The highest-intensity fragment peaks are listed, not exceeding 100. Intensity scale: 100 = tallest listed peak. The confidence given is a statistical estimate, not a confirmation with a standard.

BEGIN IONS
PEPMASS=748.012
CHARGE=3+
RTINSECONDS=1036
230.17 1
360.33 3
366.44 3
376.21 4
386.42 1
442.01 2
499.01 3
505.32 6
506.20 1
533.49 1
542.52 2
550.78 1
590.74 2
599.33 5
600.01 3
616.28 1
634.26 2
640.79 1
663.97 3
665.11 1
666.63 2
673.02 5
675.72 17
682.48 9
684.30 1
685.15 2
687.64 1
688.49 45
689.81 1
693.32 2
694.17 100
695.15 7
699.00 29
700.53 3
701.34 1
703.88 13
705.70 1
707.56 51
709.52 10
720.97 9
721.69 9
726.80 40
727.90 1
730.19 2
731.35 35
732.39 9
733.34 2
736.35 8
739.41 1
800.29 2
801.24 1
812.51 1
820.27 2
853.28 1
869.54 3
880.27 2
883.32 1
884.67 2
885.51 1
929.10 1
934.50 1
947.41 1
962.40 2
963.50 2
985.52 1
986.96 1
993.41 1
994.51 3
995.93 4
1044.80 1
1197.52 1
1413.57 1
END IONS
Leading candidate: (+229.16)-RFGEYNSNM(+15.99)S(+79.97)PEEK(+229.16) (prob. 0.99)
Formula: C87[13C]8H147N22[15N]2O34PS | Theoretical neutral mass: 2241.0179 Da | Backbone bonds with an ion: 9 of 13 | Taxon: Homo sapiens | Measured neutral mass: 2241.014 Da | Order not fixed by the main ion series: R1-E4, S7-N8
Peak labels: 376.21 (y1 +K(+229.16)), 634.26 (y3 +EE), 731.35 (y4 +P), 366.44 (y4(2+)), 360.33 (b4(2+)), 442.01 (b5(2+) +Y), 499.01 (b6(2+) +N), 599.33 (b8(2+) +SN), 673.02 (b9(2+) +M(+15.99)), 869.54 (b12(2+) +S(+79.97)PE), 800.29 (y5-98), 663.97 (b9-18(2+)), 1413.57 (b10-98), 707.56 (b10-98(2+)), 884.67 (b13-98(2+)), 732.39 (y4+i), 801.24 (y5-98+i)

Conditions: The analysed material came from Homo sapiens. Sample details: strain: HEK293T; material: cells; extract: phosphopeptide enrichment (Fe-NTA); fraction: 5. Enzyme used for proteolysis: trypsin. Mass spectrometer Orbitrap Fusion Lumos, fragmentation CID. Fragment masses are of low resolution, good to about 0.5 m/z.